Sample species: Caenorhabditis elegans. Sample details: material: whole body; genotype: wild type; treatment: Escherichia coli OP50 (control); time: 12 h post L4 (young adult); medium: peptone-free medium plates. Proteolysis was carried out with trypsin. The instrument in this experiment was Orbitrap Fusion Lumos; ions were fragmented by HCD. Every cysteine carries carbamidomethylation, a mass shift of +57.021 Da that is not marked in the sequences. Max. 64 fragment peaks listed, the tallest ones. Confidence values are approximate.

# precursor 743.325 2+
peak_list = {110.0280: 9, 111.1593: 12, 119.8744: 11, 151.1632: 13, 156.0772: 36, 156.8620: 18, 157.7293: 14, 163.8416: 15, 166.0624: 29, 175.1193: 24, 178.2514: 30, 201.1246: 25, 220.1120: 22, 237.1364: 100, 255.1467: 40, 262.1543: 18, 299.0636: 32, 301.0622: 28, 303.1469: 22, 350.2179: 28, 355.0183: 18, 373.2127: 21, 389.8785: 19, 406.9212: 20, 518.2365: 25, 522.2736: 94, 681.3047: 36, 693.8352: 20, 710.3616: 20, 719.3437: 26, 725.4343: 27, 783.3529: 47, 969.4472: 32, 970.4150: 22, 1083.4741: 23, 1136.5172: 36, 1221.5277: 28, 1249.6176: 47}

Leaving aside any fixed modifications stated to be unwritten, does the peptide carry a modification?
Yes. Present: oxidation on M8.

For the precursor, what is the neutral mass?
1484.635 Da = 2 × (m/z − 1.00728).

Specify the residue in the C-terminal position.
Arginine (R)

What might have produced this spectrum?
* VTSDNWNM[Oxidation]PYSR (99%)

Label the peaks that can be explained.
- 175.1193: y_1
- 201.1246: b_2
- 262.1543: y_2
- 522.2736: y_4
- 783.3529: y_6
- 969.4472: y_7
- 1083.4741: y_8

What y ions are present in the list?
y1, y2, y4, y6, y7 and y8.

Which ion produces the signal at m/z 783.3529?
m/z 783.3529 corresponds to y_6, i.e. the last 6 residues (NMPYSR), charge 1+.

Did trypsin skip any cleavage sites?
No.